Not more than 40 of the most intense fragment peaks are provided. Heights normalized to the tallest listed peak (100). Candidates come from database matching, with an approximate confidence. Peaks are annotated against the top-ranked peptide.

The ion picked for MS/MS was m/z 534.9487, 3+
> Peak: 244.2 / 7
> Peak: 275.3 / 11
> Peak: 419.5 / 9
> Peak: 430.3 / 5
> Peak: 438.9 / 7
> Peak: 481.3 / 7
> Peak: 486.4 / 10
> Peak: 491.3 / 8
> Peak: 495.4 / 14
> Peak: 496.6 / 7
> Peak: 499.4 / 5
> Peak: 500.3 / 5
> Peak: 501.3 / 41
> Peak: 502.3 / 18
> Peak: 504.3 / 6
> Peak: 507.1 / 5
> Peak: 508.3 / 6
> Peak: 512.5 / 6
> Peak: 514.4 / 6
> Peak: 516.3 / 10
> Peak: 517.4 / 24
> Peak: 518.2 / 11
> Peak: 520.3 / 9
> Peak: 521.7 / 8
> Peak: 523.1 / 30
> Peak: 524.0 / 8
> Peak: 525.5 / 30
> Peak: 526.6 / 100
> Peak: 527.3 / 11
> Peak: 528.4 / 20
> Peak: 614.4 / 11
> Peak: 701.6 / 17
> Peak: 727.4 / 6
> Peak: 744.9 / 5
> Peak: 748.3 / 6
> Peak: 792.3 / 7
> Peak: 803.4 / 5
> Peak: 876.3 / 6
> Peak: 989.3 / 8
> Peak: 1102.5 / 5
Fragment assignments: 275.3 [y2 +KK], 501.3 [y4 +PE], 614.4 [y5 +I], 727.4 [y6 +L], 701.6 [y12²⁺], 744.9 [y13²⁺ +S], 748.3 [b7], 876.3 [b8 +Q], 989.3 [b9 +L], 495.4 [b9²⁺], 1102.5 [b10 +I], 419.5 [y7-H2O²⁺], 527.3 [y9-H2O²⁺], 502.3 [y4 iso1]
Possible identities:
  NSSKDTDQLIPEKK [confident]
Mods: none | Chemical formula: C67H115N19O26 | Bond coverage: 7 of 13 | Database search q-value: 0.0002 | Stretches of unproven order: S3-D7, P11-E12

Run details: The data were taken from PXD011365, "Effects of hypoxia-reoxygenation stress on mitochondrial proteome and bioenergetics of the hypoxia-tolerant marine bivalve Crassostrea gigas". The sample was sourced from Magallana gigas. Experimental condition: material: gill mitochondria; extract: phosphoprotein-enriched mitochondrial proteins. For digestion, trypsin was used. Fragment m/z values are accurate only to about 0.5.